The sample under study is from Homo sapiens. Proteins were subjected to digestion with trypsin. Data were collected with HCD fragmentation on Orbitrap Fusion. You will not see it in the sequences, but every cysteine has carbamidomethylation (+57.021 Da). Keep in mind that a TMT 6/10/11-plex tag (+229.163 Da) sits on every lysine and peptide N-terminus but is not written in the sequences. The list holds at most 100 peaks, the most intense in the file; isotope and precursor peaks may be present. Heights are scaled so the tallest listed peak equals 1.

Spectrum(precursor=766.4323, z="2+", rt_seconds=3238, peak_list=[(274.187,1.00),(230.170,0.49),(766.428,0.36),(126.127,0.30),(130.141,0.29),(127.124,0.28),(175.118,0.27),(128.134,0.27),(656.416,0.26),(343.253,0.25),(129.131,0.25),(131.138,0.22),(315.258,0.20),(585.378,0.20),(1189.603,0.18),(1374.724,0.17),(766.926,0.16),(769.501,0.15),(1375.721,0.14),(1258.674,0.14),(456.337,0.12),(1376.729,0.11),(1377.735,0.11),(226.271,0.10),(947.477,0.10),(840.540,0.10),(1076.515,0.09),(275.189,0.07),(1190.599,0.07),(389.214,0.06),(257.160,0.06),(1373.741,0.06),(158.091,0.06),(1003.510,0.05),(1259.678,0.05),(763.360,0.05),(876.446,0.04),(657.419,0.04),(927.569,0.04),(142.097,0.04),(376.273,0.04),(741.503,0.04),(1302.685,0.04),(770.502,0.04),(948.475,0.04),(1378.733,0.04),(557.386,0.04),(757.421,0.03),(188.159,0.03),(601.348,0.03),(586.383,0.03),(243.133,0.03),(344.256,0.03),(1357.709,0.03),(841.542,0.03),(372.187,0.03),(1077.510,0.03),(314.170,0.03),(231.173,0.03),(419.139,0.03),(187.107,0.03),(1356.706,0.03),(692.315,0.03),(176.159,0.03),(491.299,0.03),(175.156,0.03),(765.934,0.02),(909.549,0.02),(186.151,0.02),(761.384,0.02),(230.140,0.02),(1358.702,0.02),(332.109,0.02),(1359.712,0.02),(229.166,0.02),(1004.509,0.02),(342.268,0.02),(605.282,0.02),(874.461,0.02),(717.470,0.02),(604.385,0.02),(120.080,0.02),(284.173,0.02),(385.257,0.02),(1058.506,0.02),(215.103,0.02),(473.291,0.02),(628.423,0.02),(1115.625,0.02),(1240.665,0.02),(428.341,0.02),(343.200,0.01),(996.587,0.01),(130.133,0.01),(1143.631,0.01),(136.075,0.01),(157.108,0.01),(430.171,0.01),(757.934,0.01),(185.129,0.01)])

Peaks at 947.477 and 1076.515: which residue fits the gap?
A difference of 129.038 is observed; it matches glutamate (E), residue mass 129.043.

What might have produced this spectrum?
  ILEALASSEDVR - 0.99

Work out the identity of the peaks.
- tag reporter, 126.127
- tag reporter, 127.124
- tag reporter, 128.134
- tag reporter, 129.131
- tag reporter, 130.133
- tag reporter, 130.141
- tag reporter, 131.138
- y1-18, 157.108
- y1-17, 158.091
- y1, 175.118
- internal-AL, 185.129
- internal-DV-28, 187.107
- internal-DV, 215.103
- cleaved tag, 230.170
- cleaved tag+i, 231.173
- internal-LE, 243.133
- y2-17, 257.160
- y2, 274.187
- y2+i, 275.189
- internal-LEA, 314.170
- a1, 315.258
- internal-SED, 332.109
- b1, 343.253
- b1+i, 344.256
- y3-17, 372.187
- y3, 389.214
- internal-SSED, 419.139
- a2, 428.341
- b2, 456.337
- a3, 557.386
- b3, 585.378
- b3+i, 586.383
- y5, 605.282
- a4, 628.423
- b4, 656.416
- b4+i, 657.419
- y6, 692.315
- a5, 741.503
- prec-18(2+), 757.421
- y7, 763.360
- prec(2+), 766.428
- prec(2+)+i, 766.926
- b5, 769.501
- b5+i, 770.502
- b6, 840.540
- b6+i, 841.542
- y8, 876.446
- b7-18, 909.549
- b7, 927.569
- y9, 947.477
- y9+i, 948.475
- b8-18, 996.587
- y10-18, 1058.506
- y10, 1076.515
- y10+i, 1077.510
- b9, 1143.631
- y11, 1189.603
- y11+i, 1190.599
- b10-18, 1240.665
- b10, 1258.674
- b10+i, 1259.678

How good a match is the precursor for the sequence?
Theoretical m/z 766.4301; mass error +2.9 ppm.

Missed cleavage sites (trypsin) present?
No, none.